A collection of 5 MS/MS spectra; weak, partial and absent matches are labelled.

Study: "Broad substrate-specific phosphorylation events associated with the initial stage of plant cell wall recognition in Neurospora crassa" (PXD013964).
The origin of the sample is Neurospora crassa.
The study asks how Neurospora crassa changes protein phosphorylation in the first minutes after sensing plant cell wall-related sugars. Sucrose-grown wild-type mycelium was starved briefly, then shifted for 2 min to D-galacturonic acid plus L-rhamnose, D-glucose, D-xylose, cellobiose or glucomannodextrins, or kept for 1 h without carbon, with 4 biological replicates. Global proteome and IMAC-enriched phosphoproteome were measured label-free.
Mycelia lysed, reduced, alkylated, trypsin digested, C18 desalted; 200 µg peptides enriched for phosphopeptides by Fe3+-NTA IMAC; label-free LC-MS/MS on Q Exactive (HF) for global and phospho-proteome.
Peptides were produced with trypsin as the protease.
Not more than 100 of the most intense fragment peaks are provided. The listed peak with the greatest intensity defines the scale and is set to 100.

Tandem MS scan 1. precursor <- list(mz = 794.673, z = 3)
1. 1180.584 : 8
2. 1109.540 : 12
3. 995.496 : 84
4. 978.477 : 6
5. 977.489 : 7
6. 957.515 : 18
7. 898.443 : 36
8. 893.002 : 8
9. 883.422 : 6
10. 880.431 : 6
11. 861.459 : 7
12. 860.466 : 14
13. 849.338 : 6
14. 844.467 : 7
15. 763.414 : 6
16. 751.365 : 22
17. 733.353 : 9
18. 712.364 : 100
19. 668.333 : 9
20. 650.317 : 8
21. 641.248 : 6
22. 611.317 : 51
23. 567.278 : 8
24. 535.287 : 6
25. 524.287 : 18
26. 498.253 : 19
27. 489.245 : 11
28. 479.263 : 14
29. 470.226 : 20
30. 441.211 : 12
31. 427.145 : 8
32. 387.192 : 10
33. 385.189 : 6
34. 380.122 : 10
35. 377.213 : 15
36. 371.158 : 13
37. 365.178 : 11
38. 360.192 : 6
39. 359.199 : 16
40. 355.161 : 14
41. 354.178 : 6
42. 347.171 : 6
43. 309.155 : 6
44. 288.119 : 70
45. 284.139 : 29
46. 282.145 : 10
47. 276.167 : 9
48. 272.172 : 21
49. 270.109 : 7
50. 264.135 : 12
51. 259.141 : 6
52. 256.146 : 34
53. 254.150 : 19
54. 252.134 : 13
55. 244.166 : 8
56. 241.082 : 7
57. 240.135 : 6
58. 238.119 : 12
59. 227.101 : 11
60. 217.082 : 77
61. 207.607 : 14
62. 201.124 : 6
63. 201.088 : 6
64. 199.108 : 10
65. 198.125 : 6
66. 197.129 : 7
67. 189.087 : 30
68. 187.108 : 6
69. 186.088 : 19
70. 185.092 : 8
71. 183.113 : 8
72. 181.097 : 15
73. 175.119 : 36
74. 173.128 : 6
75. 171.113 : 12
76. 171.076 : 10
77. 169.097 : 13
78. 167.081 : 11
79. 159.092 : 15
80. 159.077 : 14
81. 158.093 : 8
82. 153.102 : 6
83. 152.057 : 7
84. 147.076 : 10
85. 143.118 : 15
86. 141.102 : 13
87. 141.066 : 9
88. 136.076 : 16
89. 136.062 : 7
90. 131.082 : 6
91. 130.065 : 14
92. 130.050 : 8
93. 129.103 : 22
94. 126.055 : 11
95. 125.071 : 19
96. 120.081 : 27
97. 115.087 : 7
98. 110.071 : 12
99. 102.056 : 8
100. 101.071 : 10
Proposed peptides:
#1 SEAVT(ph)PTT(ph)PASANPWTSFTTR (confidence 0.60)
#2 SEAVT(ph)PTTPAS(ph)ANPWTSFTTR (confidence 0.15)
#3 SEAVT(ph)PT(ph)TPASANPWTSFTTR (confidence 0.10)
#4 SEAVTPT(ph)T(ph)PASANPWTSFTTR (confidence 0.05)
Source protein: Glycogenin (gnn, V5ILS6); Species: Neurospora crassa; Measured neutral mass: 2380.997 Da
Assigned peaks (first sequence): imm. E = 102.056, imm. F = 120.081, int(AS-CO) = 131.082, int(AS-H2O) = 141.066, int(PA-CO) = 141.102, int(AV-CO) = 143.118, y1-NH3+ = 158.093, int(AS) = 159.077, imm. W = 159.092, int(PA) = 169.097, int(AV) = 171.113, y1+ = 175.119, int(PT-H2O) = 181.097, int(AN) = 186.088, a2+ = 189.087, int(PT) = 199.108, int(EA) = 201.088, b2+ = 217.082, int(PW-CO) = 256.146, y2-NH3+ = 259.141, b3-H2O+ = 270.109, y2+ = 276.167, int(PW) = 284.139, b3+ = 288.119, y3-NH3+ = 360.192, y3+ = 377.213, int(T(ph)PT) = 380.122, int(PWT) = 385.189, b4+ = 387.192, y7-NH3++ = 441.211, b5-H3PO4+ = 470.226, y8-H2O++ = 489.245, y8++ = 498.253, y4+ = 524.287, b6-H3PO4+ = 567.278, y5+ = 611.317, b7-H3PO4+ = 668.333, y6+ = 712.364, b8-H3PO4+ = 849.338, y7-H2O+ = 880.431, y7+ = 898.443, y8-H2O+ = 977.489, y8-NH3+ = 978.477, y8+ = 995.496, y9+ = 1109.540, y10+ = 1180.584

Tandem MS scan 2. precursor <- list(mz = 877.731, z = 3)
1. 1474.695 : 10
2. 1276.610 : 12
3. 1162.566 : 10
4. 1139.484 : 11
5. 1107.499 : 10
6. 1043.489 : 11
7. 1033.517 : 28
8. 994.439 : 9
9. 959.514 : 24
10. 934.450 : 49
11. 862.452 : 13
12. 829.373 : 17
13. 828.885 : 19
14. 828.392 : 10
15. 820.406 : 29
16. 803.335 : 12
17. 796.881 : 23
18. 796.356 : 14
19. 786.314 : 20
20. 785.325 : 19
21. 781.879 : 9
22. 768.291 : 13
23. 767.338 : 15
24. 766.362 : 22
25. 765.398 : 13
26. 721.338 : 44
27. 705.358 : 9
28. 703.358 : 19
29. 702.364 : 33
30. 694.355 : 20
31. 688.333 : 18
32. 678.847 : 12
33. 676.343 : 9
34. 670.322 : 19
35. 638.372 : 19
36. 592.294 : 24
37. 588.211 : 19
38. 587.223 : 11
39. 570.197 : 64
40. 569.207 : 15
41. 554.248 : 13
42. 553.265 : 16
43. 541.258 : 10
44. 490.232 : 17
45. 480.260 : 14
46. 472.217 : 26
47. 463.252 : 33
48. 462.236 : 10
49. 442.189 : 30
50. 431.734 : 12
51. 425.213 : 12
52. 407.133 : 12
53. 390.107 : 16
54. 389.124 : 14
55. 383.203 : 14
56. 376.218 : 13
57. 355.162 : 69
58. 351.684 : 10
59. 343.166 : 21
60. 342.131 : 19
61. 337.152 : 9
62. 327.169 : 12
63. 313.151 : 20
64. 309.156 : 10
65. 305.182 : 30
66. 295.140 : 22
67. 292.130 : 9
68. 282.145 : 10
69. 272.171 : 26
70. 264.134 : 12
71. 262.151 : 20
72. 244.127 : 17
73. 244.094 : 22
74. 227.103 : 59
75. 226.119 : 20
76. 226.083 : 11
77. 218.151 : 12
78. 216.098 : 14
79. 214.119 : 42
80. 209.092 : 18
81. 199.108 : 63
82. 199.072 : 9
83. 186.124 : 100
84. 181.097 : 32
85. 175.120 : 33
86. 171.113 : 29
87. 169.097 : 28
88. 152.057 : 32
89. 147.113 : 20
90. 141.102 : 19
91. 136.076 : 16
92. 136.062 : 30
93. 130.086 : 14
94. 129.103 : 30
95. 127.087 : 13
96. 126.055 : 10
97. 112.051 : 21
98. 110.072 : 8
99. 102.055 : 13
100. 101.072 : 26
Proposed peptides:
#1 QPT(ph)PTPTPEQPTNEVNVEESASAK (confidence 0.90)
#2 QPTPT(ph)PTPEQPTNEVNVEESASAK (confidence 0.10)
Source protein: tRNA pseudouridine(55) synthase (NCU04153, Q1K7K6); Species: Neurospora crassa; Measured neutral mass: 2630.171 Da
Assigned peaks (first sequence): a1+ = 101.072, imm. E = 102.055, y1-H2O+ = 129.103, y1-NH3+ = 130.086, y1+ = 147.113, b2-NH3+ = 209.092, y2+ = 218.151, b2+ = 226.119, int(PTN-H2O) = 295.140, y3+ = 305.182, b3-H3PO4+ = 309.156, int(PTN) = 313.151, int(QPT) = 327.169, int(PEQ-H2O) = 337.152, int(PEQ) = 355.162, y4+ = 376.218, b3-H2O+ = 389.124, b3-NH3+ = 390.107, b3+ = 407.133, y5+ = 463.252, int(PTPEQ) = 553.265, b5-H2O+ = 587.223, b5-NH3+ = 588.211, y6+ = 592.294, b7-H3PO4+ = 705.358, y7+ = 721.338, b7-H2O+ = 785.325, b7-NH3+ = 786.314, b7+ = 803.335, y8+ = 820.406, y9+ = 934.450, y10+ = 1033.517, b10-H2O+ = 1139.484, y11+ = 1162.566, y12+ = 1276.610, y14+ = 1474.695

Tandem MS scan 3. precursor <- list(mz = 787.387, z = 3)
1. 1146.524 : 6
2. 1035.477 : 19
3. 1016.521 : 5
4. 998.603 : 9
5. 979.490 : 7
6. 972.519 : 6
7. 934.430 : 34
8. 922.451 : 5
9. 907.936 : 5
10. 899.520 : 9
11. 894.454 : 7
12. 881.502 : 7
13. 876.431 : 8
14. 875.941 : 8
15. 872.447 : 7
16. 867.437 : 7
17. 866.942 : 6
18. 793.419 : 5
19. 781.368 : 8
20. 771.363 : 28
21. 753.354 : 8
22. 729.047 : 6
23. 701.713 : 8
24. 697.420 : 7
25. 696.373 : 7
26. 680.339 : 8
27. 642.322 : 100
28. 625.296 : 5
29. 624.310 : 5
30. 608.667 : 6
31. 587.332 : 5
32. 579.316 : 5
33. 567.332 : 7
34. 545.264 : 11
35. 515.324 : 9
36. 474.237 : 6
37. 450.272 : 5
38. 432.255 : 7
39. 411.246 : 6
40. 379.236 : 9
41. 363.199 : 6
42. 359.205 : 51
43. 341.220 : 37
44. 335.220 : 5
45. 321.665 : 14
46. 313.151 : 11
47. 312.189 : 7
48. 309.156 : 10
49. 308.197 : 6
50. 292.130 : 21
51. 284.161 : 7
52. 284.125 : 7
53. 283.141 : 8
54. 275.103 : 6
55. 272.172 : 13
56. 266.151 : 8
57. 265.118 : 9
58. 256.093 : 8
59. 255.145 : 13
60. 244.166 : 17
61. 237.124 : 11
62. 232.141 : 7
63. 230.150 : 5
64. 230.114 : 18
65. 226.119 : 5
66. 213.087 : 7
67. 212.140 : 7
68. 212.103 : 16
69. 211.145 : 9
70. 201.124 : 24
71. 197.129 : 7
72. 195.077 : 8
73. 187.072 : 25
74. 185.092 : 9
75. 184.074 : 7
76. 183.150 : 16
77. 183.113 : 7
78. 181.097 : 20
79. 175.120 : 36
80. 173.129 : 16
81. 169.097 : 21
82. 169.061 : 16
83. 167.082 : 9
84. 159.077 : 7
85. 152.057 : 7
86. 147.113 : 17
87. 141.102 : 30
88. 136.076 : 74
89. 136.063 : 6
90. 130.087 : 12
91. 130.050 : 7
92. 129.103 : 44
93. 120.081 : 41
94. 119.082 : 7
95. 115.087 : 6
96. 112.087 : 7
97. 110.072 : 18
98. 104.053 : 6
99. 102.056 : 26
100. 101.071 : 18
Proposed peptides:
#1 KSSIVS(ph)ITTVTQTYEPADSPR (confidence 0.70)
#2 KSSIVSIT(ph)TVTQTYEPADSPR (confidence 0.10)
#3 KSS(ph)IVSITTVTQTYEPADSPR (confidence 0.05)
Source protein: Orotidine 5'-phosphate decarboxylase (pyr-4, P05035); Species: Neurospora crassa; Measured neutral mass: 2359.139 Da
Assigned peaks (first sequence): imm. Q = 101.071, imm. E = 102.056, imm. R-NH3 = 112.087, imm. Y = 136.076, y1+ = 175.120, y2-NH3+ = 255.145, y2+ = 272.172, int(PAD) = 284.125, y6-NH3++ = 313.151, y6++ = 321.665, y3+ = 359.205, b9-H3PO4++ = 450.272, y4+ = 474.237, b5+ = 515.324, y5+ = 545.264, y6-H2O+ = 624.310, y6-NH3+ = 625.296, y6+ = 642.322, b7-H3PO4+ = 697.420, y7-H2O+ = 753.354, y7+ = 771.363, b9-H3PO4+ = 899.520, y8+ = 934.430, b9-H2O+ = 979.490, b10-H3PO4+ = 998.603, y9+ = 1035.477, y10-NH3+ = 1146.524

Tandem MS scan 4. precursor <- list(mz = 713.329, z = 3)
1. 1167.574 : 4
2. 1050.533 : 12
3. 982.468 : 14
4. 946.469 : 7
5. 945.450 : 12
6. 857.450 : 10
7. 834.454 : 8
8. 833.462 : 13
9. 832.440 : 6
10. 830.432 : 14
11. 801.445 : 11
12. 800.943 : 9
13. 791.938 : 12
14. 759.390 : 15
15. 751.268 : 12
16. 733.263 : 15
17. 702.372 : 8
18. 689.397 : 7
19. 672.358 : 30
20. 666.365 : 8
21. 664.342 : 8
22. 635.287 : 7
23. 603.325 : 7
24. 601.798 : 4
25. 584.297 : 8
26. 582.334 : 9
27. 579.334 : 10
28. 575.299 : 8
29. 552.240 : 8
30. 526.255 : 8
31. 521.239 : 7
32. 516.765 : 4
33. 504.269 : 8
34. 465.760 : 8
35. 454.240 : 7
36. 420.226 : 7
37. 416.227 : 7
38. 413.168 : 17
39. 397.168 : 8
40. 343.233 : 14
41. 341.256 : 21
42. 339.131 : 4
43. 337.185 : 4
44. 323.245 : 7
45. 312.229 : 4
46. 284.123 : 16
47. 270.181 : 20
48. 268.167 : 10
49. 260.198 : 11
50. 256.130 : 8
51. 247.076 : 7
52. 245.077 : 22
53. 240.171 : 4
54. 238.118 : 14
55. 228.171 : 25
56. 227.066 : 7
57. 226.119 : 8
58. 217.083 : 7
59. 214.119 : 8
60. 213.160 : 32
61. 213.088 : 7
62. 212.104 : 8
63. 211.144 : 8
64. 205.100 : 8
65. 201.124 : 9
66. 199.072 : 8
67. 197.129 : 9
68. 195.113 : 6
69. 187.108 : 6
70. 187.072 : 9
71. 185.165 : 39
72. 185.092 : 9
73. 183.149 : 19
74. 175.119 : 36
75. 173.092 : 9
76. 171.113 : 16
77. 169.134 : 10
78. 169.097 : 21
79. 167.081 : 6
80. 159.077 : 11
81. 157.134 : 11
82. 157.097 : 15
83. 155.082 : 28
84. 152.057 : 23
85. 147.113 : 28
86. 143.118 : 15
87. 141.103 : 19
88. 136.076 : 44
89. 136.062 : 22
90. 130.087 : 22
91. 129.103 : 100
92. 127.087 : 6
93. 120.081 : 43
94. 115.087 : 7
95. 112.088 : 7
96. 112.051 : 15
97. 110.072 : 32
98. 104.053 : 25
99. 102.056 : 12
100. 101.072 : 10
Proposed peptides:
#1 LVVNPDGSVT(ph)MDASPADEIK (confidence 0.65)
#2 LVVNPDGS(ph)VTMDASPADEIK (confidence 0.30)
Source protein: Eukaryotic translation initiation factor 2 beta subunit (NCU04640, V5IMJ8); Species: Neurospora crassa; Measured neutral mass: 2136.965 Da
Assigned peaks (first sequence): imm. E = 102.056, imm. M = 104.053, y1-H2O+ = 129.103, y1-NH3+ = 130.087, y1+ = 147.113, a2+ = 185.165, b2+ = 213.160, y2+ = 260.198, b3+ = 312.229, y4+ = 504.269, y5+ = 575.299, y6+ = 672.358, y7+ = 759.390, y8+ = 830.432, y9+ = 945.450

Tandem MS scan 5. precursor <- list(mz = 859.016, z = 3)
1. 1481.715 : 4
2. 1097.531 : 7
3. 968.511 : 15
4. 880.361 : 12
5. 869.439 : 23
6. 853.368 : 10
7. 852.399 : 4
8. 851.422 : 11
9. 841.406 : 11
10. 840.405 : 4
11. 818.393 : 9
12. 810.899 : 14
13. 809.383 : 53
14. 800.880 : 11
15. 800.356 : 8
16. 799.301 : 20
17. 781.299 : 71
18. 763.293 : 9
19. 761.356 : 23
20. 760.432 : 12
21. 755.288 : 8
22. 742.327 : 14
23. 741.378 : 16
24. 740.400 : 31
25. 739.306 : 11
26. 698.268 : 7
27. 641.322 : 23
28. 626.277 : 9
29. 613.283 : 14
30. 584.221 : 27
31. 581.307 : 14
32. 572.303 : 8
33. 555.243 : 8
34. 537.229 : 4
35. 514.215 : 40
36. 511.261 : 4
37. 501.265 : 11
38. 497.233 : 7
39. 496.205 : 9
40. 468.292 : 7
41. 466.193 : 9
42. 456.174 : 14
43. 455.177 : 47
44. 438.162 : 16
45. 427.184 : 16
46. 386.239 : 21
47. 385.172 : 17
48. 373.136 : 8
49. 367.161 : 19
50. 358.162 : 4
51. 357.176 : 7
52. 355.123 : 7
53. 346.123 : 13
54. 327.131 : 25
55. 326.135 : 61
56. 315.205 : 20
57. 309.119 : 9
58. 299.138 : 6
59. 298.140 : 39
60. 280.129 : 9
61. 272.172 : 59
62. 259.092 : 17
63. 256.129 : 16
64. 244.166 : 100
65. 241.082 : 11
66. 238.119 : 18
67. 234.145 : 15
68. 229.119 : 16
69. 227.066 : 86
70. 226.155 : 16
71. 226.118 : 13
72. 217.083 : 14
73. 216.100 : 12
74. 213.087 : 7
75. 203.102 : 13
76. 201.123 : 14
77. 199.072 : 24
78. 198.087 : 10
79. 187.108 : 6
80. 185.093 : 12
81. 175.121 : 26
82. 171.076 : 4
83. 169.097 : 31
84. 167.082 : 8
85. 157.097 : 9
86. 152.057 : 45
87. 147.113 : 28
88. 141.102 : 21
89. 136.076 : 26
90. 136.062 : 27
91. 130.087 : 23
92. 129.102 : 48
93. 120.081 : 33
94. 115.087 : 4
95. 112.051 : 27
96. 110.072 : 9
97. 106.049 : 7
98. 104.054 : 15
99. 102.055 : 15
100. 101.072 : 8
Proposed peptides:
#1 (ac)-S(ph)DVEENTVPASEEVEVS(ph)ADAAPK (confidence 0.99)
Source protein: 40S ribosomal protein S12 (NCU06432, Q7RV74); Species: Neurospora crassa; Measured neutral mass: 2574.026 Da
Assigned peaks: imm. E = 102.055, y1-H2O+ = 129.102, y1-NH3+ = 130.087, y1+ = 147.113, y2-H2O+ = 226.155, b2-H3PO4+ = 227.066, int(PAS-H2O) = 238.119, y2+ = 244.166, int(PAS) = 256.129, y3+ = 315.205, b3-H3PO4+ = 326.135, int(SEE) = 346.123, int(EEN-H2O) = 355.123, int(VEE) = 358.162, int(EEN) = 373.136, int(PASE) = 385.172, y4+ = 386.239, b4-H3PO4+ = 455.177, y5+ = 501.265, int(PASEE) = 514.215, y6+ = 572.303, b5-H3PO4+ = 584.221, int(PASEEV) = 613.283, y7-H3PO4+ = 641.322, b6-H3PO4+ = 698.268, y7+ = 739.306, y8-H3PO4+ = 740.400, b7-H3PO4+ = 799.301, y17-H3PO4++ = 841.406, y9-H3PO4+ = 869.439, y10-H3PO4+ = 968.511, y11-H3PO4+ = 1097.531, y15-H3PO4+ = 1481.715